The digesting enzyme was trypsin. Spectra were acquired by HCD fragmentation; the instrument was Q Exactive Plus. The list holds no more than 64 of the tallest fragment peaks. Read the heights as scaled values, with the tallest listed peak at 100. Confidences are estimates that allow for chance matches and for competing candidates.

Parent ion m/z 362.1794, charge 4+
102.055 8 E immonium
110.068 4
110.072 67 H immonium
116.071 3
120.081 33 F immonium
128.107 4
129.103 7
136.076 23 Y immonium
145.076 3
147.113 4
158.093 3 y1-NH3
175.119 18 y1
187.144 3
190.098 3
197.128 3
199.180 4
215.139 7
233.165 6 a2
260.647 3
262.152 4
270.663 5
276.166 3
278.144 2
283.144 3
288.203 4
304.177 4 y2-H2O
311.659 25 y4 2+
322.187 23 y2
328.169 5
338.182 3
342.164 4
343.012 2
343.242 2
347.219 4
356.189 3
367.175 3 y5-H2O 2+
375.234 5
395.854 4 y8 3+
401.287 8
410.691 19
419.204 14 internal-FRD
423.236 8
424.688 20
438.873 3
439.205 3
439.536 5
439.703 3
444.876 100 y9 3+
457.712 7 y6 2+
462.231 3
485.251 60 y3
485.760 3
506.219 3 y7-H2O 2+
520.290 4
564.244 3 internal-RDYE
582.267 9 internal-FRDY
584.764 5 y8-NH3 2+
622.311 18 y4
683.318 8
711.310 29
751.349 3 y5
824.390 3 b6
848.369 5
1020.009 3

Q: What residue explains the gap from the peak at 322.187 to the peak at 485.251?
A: Gap: 163.064 | Match: tyrosine (Y) | Residue mass: 163.063

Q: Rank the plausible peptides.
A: IFRDYEHYFR, confident, 99%

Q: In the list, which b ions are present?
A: b6.

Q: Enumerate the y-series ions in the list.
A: y1, y2, y3, y4, y5, y6, y8 and y9.

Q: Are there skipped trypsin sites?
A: Missed after R3; count 1.